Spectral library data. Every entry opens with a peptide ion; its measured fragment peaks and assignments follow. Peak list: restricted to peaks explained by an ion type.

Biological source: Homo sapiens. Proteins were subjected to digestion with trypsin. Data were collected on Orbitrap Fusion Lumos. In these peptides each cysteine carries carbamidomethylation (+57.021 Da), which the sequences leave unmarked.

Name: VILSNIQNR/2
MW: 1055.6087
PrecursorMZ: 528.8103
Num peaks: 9
101.070 42 imm Q
175.119 184 y1
185.164 643 a2
213.159 326 b2
417.224 80 y3
644.348 168 y5
731.380 601 y6
827.438 113 y7-NH3
844.462 999 y7
Match probability: 99%

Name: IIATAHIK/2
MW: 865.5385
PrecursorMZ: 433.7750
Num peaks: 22
110.071 263 imm H
129.102 74 y1-H2O
130.086 39 y1-NH3
147.112 62 y1
199.180 963 a2
209.103 47 internal AH
223.154 26 internal HI-CO
227.175 172 b2
251.150 59 internal HI
260.196 36 y2
310.151 58 internal TAH
322.187 67 internal AHI
379.246 23 y3-H2O
381.187 393 internal ATAH
397.255 131 y3
423.231 43 internal TAHI
468.292 72 y4
569.335 157 y5
607.355 61 b6
622.365 93 y6-H2O
640.375 999 y6
753.459 214 y7
Match probability: 99%